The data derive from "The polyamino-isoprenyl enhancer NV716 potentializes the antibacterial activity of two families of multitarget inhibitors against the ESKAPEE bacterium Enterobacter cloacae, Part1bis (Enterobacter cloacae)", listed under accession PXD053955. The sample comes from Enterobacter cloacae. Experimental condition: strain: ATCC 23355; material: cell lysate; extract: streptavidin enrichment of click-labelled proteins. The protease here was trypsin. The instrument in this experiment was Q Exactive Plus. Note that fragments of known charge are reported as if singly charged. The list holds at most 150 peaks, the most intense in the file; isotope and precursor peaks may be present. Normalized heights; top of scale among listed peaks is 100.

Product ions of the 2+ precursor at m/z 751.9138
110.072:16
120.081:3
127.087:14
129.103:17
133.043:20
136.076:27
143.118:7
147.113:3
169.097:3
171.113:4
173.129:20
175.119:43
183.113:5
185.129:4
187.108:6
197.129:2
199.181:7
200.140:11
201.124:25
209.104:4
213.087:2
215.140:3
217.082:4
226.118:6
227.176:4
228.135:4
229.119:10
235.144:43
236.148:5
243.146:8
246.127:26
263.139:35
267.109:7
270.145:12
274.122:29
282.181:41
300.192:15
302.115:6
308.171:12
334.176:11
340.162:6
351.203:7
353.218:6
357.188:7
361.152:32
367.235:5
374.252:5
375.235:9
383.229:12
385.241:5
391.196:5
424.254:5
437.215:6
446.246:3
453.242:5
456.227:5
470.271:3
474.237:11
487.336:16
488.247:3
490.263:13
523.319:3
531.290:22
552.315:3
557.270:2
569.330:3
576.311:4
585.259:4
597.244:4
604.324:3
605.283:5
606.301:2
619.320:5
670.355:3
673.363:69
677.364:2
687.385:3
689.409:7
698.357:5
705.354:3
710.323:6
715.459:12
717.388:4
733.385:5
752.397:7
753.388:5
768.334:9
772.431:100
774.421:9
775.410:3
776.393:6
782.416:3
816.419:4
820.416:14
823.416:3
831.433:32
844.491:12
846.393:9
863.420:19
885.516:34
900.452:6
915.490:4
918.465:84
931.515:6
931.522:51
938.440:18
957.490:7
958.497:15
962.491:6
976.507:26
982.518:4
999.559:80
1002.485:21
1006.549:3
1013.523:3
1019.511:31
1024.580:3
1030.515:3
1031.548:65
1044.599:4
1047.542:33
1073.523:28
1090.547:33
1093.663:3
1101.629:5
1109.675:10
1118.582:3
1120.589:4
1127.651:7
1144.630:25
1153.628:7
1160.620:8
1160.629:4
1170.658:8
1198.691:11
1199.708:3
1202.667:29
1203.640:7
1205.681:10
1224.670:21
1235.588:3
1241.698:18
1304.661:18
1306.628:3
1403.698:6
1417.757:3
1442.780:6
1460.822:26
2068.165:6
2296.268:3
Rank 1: VSLIAGVSK[Carbamyl]DVTDR (0.90)
PTMs: carbamylation on K9; Molecular formula: C63H111N19O23; Precursor mass error: +2.0 ppm; Explained intensity: 15%; Bond coverage: 11 of 13; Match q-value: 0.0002; Precursor neutral mass: 1501.813 Da; Residues the ladder does not order: V1-S2, T12-D13
Assigned peaks: 175.119 is y1, 282.181 is b3-H2O, 1090.547 is y10, 1019.511 is y9, 1073.523 is y10-NH3, 1002.485 is y9-NH3, 863.420 is y7, 300.192 is b3, 490.263 is y4, 846.393 is y7-NH3, 1203.640 is y11, 962.491 is y8, 776.393 is y6, 187.108 is b2, 605.283 is y5, 391.196 is y3, 169.097 is b2-H2O, 523.319 is b6-H2O